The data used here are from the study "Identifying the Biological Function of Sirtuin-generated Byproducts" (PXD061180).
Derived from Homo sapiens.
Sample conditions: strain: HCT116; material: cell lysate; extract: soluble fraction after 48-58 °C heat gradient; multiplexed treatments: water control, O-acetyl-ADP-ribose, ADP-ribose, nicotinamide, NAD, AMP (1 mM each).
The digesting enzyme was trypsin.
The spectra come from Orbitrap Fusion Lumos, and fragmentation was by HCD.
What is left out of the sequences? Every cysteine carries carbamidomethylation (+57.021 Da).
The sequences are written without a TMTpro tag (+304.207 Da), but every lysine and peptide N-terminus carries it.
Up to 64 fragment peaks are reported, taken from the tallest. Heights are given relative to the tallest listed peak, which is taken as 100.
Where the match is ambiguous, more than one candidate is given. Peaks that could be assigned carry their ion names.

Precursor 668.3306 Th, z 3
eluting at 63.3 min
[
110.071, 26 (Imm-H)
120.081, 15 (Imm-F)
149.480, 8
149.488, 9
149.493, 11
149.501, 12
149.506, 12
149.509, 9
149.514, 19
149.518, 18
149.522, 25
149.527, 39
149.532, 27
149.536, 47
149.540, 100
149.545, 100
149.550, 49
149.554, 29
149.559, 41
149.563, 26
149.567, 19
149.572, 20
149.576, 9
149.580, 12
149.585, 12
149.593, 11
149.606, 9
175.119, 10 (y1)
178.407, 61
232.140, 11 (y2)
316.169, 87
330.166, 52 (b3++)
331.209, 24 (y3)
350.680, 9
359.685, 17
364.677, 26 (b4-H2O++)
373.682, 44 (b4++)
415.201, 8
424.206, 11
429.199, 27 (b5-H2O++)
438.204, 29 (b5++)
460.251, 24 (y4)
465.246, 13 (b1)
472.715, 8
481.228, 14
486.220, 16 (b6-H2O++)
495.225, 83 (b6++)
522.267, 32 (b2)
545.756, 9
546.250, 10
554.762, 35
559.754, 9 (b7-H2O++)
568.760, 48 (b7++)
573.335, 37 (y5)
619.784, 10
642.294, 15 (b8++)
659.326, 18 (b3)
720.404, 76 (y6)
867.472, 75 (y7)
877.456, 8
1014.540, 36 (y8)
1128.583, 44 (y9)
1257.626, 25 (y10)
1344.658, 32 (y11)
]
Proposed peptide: CGHSENFFFIEVGR
Estimated confidence: 99%
Mods: only the fixed ones | Monoisotopic mass: 2001.9692 Da | Matched intensity: 47% | Cleavages seen: 13 of 13 | Precursor neutral mass: 2001.970 Da | Residues whose order the peaks leave open: none